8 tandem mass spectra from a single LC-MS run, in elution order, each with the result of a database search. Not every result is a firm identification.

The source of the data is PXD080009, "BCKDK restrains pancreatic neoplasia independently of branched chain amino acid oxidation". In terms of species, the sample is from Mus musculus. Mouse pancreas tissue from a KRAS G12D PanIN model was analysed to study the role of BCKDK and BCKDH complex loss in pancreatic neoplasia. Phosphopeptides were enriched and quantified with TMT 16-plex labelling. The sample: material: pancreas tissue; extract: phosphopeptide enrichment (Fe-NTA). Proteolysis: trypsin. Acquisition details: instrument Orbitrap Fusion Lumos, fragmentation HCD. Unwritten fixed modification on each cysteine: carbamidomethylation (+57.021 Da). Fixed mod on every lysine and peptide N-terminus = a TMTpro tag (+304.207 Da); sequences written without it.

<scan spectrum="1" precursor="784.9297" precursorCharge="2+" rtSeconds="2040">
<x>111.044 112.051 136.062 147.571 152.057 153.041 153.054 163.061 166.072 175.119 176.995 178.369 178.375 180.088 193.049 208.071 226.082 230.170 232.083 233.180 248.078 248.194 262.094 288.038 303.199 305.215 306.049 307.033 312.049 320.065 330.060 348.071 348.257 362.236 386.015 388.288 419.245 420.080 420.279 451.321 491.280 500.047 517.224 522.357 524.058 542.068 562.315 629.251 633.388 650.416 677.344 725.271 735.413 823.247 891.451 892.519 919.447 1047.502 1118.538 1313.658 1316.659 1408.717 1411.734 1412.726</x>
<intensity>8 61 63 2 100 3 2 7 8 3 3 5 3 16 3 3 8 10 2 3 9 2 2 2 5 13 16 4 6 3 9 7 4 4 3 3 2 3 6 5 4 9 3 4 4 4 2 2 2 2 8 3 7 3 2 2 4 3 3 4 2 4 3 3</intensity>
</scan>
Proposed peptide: GEAN[+0.9840]QNQAK
Probability correct: 90%
PTMs: deamidation on N4; Protein match: Ribosome-binding protein 1 (Rrbp1, Q99PL5); Taxon: Mus musculus; Neutral mass: 1567.845 Da
Explained peaks: cleaved tag = 305.215; b1 = 362.236; y1 = 451.321; b2 = 491.280; y2 = 522.357; b3 = 562.315; y3-NH3 = 633.388; y3 = 650.416; b4 = 677.344; a6 = 891.451; y5 = 892.519; b6 = 919.447; b7 = 1047.502; b8 = 1118.538

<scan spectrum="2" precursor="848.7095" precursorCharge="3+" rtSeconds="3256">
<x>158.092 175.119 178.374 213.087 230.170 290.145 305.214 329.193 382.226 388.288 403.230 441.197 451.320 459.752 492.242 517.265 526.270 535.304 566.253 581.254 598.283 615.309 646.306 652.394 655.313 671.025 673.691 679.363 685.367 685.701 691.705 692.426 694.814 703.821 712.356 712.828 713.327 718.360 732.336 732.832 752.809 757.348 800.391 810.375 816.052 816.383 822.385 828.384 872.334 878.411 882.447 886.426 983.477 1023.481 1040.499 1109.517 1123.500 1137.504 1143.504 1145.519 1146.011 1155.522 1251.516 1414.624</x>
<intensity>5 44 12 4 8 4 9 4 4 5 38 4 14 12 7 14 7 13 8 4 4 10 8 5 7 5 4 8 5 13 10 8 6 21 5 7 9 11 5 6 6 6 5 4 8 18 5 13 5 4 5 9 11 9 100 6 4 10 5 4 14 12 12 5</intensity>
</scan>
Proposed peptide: TEARS[+79.9663]SDEEN[+0.9840]GPPSSPDLDR
Probability correct: 90%
PTMs: phosphorylation on S5 and deamidation on N10; Protein match: Proline-rich AKT1 substrate 1 (Akt1s1, Q9D1F4); Location: 199-218; Taxon: Mus musculus; Neutral mass: 2543.107 Da
Explained peaks: y1-NH3 = 158.092; y1 = 175.119; int PD = 213.087; y2 = 290.145; cleaved tag = 305.214; y3 = 403.230; int PDLD = 441.197; b6-H3PO4^2+ = 459.752; y9^2+ = 492.242; b7-H3PO4^2+ = 517.265; b2 = 535.304; b7^2+ = 566.253; int PPSSPD = 581.254; y5-NH3 = 598.283; y5 = 615.309; b9-H3PO4^2+ = 646.306; b10-H3PO4^2+ = 703.821; b11-H3PO4^2+ = 732.336; b11-H3PO4^2+ isotope = 732.832; b10^2+ = 752.809; precursor-H3PO4^3+ = 816.052; precursor-H3PO4^3+ isotope = 816.383; y8 = 886.426; y9 = 983.477; y10-NH3 = 1023.481; y10 = 1040.499; y11 = 1155.522

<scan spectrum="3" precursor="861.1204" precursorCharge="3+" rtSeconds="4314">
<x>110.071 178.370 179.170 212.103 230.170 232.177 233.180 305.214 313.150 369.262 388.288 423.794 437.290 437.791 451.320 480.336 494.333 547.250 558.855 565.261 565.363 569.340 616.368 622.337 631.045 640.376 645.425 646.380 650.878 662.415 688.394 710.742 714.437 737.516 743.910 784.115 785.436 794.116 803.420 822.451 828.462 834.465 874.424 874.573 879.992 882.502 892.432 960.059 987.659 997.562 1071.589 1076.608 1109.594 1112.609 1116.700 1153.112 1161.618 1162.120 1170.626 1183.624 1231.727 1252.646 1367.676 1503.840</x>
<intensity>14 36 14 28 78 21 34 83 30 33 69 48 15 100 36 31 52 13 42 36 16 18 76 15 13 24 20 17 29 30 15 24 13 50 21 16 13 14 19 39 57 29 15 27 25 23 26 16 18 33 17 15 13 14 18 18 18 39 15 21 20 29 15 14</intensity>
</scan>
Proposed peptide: KHIEDS[+79.9663]GEKPNTFS
Probability correct: 99%
PTMs: phosphorylation on S6; Protein match: Secretogranin-1 (Chgb, P16014); Location: 185-198; Taxon: Mus musculus; Neutral mass: 2580.339 Da
Explained peaks: immonium H = 110.071; int PN = 212.103; cleaved tag = 305.214; int PNT = 313.150; b1^2+ = 369.262; b2^2+ = 437.791; b3^2+ = 494.333; y5-H2O = 547.250; b4^2+ = 558.855; y5 = 565.261; b5^2+ = 616.368; b6-H3PO4^2+ = 650.878; b1 = 737.516; b8-H3PO4^2+ = 743.910; precursor-H3PO4^3+ = 828.462; b2 = 874.573; b9-H3PO4^2+ = 960.059; b3 = 987.659; y6 = 997.562; b4 = 1116.700; y8 = 1183.624; b5 = 1231.727; y9-H3PO4 = 1252.646; y10-H3PO4 = 1367.676

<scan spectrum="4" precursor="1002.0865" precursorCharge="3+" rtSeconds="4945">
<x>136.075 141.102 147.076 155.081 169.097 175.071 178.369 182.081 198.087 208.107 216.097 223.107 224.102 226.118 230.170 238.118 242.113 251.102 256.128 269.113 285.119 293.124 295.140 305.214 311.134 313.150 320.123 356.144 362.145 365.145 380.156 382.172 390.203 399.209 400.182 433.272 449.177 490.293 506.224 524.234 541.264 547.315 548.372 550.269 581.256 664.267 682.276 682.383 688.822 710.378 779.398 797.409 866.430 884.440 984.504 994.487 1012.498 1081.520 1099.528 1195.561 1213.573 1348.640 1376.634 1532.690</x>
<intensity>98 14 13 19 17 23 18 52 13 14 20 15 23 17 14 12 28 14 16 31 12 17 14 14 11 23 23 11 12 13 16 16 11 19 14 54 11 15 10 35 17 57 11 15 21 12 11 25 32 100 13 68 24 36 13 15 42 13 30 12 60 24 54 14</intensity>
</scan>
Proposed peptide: QGGYSSQSNYSS[+79.9663]PGSSQSYSGPASSY
Probability correct: 65%
Lower-ranked matches: QGGYSSQSNYS[+79.9663]SPGSSQSYSGPASSY, probability 10%; QGGYSSQSNYSSPGSSQS[+79.9663]YSGPASSY, probability 5%; QGGYSSQSNYSSPGSS[+79.9663]QSYSGPASSY, probability 5%
Protein match: Interleukin enhancer-binding factor 3 (Ilf3, Q9Z1X4); Location: 853-878; Taxon: Mus musculus; Neutral mass: 3003.238 Da
Explained peaks (top candidate): immonium Y = 136.075; int PA-CO = 141.102; int SS-CO = 147.076; int PG = 155.081; int PA = 169.097; int SS = 175.071; y1 = 182.081; int SQ-H2O = 198.087; int SQ = 216.097; int PGS-H2O = 224.102; int GPA = 226.118; int PAS-H2O = 238.118; int PGS = 242.113; y2-H2O = 251.102; int PAS = 256.128; y2 = 269.113; cleaved tag = 305.214; int SGPA = 313.150; y3 = 356.144; int SNY = 365.145; b1 = 433.272; b2 = 490.293; y5-H2O = 506.224; y5 = 524.234; b3 = 547.315; y6 = 581.256; a4 = 682.383; b4 = 710.378; b5-H2O = 779.398; b5 = 797.409; b6-H2O = 866.430; b6 = 884.440; a7 = 984.504; b7-H2O = 994.487; b7 = 1012.498; b8-H2O = 1081.520; b8 = 1099.528; b9-H2O = 1195.561; b9 = 1213.573; a10 = 1348.640; b10 = 1376.634; b12-H3PO4 = 1532.690

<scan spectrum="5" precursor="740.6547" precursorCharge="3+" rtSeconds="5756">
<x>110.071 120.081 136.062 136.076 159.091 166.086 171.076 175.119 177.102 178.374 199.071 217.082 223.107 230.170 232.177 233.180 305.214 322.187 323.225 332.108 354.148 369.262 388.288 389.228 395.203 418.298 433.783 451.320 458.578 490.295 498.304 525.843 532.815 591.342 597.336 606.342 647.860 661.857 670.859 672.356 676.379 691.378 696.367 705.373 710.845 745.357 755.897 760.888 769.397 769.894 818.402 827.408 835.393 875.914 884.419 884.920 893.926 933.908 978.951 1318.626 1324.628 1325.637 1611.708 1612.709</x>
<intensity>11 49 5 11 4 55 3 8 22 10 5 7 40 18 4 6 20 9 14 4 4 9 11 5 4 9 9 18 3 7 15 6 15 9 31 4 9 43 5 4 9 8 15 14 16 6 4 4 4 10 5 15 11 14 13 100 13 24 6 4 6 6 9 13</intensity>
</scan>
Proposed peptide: KEES[+79.9663]EESEDDMGF
Probability correct: 99%
PTMs: phosphorylation on S4; Protein match: Large ribosomal subunit protein P1 (Rplp1, P47955); Location: 98-110; Taxon: Mus musculus; Neutral mass: 2218.942 Da
Explained peaks: immonium F = 120.081; y1 = 166.086; int ES-H2O = 199.071; int ES = 217.082; y2 = 223.107; cleaved tag = 305.214; int SED = 332.108; y3 = 354.148; b1^2+ = 369.262; b2^2+ = 433.783; b3^2+ = 498.304; b4-H3PO4^2+ = 532.815; b5-H3PO4^2+ = 597.336; b6-H3PO4^2+ = 661.857; b7-H3PO4^2+ = 705.373; b6^2+ = 710.845; b7-H2O^2+ = 745.357; b8-H3PO4^2+ = 769.894; b9-H3PO4^2+ = 827.408; b10-H3PO4^2+ = 884.920; b10^2+ = 933.908; b12-H3PO4^2+ = 978.951

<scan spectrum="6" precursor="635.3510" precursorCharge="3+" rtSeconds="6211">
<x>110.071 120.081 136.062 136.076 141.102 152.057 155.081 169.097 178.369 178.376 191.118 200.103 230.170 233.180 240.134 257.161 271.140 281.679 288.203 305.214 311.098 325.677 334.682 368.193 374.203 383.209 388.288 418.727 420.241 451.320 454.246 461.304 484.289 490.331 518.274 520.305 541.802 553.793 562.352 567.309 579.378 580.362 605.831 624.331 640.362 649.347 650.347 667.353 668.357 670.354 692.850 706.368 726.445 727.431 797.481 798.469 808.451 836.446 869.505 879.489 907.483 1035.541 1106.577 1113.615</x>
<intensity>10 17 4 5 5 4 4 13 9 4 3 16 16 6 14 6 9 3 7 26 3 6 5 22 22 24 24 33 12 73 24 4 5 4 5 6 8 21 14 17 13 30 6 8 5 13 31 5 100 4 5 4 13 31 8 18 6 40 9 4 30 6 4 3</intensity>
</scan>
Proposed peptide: DFTPAAQAAFQ[+0.9840]K
Probability correct: 95%
PTMs: deamidation on Q11; Neutral mass: 1903.031 Da
Explained peaks: immonium F = 120.081; int PA-CO = 141.102; int PA = 169.097; int AQ = 200.103; int PAA = 240.134; int AAQ = 271.140; cleaved tag = 305.214; int PAAQ = 368.193; b1 = 420.241; y1 = 451.320; y2-H2O = 562.352; b2 = 567.309; y2 = 580.362; a3 = 640.362; b3-H2O = 650.347; b3 = 668.357; y3 = 727.431; y4 = 798.469; a5 = 808.451; b5 = 836.446; y5 = 869.505; a6 = 879.489; b6 = 907.483; b7 = 1035.541; b8 = 1106.577

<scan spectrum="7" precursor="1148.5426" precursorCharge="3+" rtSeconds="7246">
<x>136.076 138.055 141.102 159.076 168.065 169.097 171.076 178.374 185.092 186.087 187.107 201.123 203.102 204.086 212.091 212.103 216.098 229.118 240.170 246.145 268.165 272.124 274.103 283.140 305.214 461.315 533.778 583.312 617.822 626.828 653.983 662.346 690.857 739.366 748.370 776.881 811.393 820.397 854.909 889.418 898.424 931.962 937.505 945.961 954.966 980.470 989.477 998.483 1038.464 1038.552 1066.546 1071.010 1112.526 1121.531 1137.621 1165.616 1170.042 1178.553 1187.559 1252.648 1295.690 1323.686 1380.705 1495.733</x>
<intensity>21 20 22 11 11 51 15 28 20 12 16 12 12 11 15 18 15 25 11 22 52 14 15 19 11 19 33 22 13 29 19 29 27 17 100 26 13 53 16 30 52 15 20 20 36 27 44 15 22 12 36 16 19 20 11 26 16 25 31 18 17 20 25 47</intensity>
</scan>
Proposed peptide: RSPYEEVSAGN[+0.9840]GS[+79.9663]SSLSYTNPAVVTTSANL
Probability correct: 80%
Neutral mass: 3442.606 Da
Explained peaks: immonium Y = 136.076; int PA-CO = 141.102; int SA = 159.076; int PA = 169.097; int SP = 185.092; int AN = 186.087; int VS = 187.107; int SL = 201.123; int TT = 203.102; int NP = 212.103; int TN = 216.098; y2-NH3 = 229.118; y2 = 246.145; int PAV = 268.165; int NPA = 283.140; cleaved tag = 305.214; b1 = 461.315; b6^2+ = 533.778; b7^2+ = 583.312; b8-H2O^2+ = 617.822; b8^2+ = 626.828; b9^2+ = 662.346; b10^2+ = 690.857; b11-H2O^2+ = 739.366; b11^2+ = 748.370; b12^2+ = 776.881; b13-H3PO4^2+ = 811.393; b14-H3PO4^2+ = 854.909; b15-H3PO4^2+ = 898.424; b5 = 937.505; b16-H3PO4^2+ = 954.966; b17-H3PO4^2+ = 998.483; b17-H2O^2+ = 1038.464; a6 = 1038.552; b6 = 1066.546; a7 = 1137.621; b7 = 1165.616; b20-H3PO4^2+ = 1187.559; b8 = 1252.648; a9 = 1295.690; b9 = 1323.686; b10 = 1380.705; b11 = 1495.733

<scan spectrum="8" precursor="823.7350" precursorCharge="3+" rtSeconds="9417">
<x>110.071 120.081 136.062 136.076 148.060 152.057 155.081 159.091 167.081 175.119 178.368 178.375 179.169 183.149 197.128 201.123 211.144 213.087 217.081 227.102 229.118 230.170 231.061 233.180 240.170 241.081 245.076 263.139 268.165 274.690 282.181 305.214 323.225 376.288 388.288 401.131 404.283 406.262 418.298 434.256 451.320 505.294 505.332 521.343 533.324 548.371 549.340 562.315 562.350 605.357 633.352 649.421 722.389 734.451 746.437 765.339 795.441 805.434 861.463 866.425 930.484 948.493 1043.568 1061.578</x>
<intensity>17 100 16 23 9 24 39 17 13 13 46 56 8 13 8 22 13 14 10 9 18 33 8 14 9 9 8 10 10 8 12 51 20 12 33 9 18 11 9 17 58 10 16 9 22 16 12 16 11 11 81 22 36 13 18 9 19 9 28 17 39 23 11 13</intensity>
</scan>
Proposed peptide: EAGALDSLPGIPLATS[+79.9663]SEDLE
Probability correct: 35%
Lower-ranked matches: EAGALDSLPGIPLATSS[+79.9663]EDLE, probability 35%; EAGALDSLPGIPLAT[+79.9663]SSEDLE, probability 20%
Protein match: Galanin peptides (Gal, P47212); Location: 102-122; Taxon: Mus musculus; Neutral mass: 2468.183 Da
Explained peaks (top candidate): y1 = 148.060; int LPG = 268.165; int PLA = 282.181; cleaved tag = 305.214; a1 = 406.262; b1 = 434.256; b2 = 505.294; int PGIPLA = 549.340; b3 = 562.315; a4 = 605.357; b4 = 633.352; b5 = 746.437; b6 = 861.463; b7-H2O = 930.484; b7 = 948.493; b8-H2O = 1043.568; b8 = 1061.578